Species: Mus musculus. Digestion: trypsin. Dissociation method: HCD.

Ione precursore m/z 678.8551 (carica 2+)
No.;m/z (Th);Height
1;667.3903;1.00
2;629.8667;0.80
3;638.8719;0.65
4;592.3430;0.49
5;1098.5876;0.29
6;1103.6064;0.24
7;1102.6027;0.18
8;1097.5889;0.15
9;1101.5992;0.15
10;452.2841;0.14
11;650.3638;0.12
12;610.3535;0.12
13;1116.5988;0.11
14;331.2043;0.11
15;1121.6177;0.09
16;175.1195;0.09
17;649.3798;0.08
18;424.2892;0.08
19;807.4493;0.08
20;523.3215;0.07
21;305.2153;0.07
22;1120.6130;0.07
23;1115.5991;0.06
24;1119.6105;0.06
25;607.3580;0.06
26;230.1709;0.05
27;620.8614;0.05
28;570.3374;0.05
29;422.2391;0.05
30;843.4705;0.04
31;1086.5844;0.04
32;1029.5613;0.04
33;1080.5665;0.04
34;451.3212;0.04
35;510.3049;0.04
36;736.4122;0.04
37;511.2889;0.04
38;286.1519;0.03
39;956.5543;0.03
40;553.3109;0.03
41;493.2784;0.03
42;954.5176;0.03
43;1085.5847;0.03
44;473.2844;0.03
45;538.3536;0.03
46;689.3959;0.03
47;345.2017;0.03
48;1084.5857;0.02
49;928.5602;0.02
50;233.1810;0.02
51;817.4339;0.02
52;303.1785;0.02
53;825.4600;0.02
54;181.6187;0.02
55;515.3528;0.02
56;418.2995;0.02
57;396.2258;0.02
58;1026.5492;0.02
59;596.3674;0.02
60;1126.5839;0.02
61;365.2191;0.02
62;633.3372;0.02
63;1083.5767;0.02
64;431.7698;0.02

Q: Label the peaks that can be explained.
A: y1 at 175.1195, y2-NH3 at 286.1519, y2 at 303.1785, cleaved tag at 305.2153, int. PPGL at 365.2191, int. PGLQ at 396.2258, a1 at 424.2892, b1 at 452.2841, y4 at 473.2844, int. PPGLQ at 493.2784, b2 at 523.3215, y5-NH3 at 553.3109, y5 at 570.3374, b3-H3PO4 at 592.3430, prec-H3PO4++ at 629.8667, y6-NH3 at 650.3638, y6 at 667.3903, b4-H3PO4 at 689.3959, y7-H3PO4 at 736.4122, y8-H3PO4 at 807.4493, b6-H3PO4 at 843.4705, b7-H3PO4 at 956.5543

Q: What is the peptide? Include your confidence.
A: [TMTpro]-FAS[Phospho]PPGLQR
How sure: secure, 99%

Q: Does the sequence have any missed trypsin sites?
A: Missed sites: 0.

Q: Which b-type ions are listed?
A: b1 and b2.